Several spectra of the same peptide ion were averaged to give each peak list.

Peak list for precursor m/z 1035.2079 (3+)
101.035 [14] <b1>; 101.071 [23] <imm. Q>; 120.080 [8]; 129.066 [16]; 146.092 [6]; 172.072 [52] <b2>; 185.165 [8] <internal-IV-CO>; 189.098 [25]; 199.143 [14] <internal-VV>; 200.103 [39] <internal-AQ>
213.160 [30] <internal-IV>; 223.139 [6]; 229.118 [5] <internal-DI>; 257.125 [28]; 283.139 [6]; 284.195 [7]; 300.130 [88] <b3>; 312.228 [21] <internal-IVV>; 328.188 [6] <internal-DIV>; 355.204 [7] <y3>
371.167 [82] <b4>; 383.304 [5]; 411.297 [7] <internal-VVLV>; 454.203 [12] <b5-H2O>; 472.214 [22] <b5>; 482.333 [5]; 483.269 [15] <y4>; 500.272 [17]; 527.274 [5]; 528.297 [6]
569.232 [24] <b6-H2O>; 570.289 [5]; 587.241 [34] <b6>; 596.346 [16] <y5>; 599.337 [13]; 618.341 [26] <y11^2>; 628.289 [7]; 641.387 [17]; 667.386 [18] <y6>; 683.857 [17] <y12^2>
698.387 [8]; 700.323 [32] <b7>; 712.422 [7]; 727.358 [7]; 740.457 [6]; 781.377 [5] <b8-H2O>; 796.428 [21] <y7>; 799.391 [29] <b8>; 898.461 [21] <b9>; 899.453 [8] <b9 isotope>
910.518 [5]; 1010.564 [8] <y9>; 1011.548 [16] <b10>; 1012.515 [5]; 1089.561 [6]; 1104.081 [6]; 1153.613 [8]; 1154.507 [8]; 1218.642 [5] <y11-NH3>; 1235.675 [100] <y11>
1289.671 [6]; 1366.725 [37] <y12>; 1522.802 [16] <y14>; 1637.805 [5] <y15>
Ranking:
1. (carb)-GAQATDIVVLVVAADDGVMPQTIEAIQHAK: very high
Mods: carbamylation on the N-terminus; Formula: C134H223N37O45S; Calculated monoisotopic mass: 3102.6019 Da; Backbone bonds with an ion: 20 of 29; Order not fixed by the main ion series: V11-D15, G17-V18, P20-Q21, T22-I23, H28-K30

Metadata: Organism: Escherichia coli. Peptides were fragmented with HCD.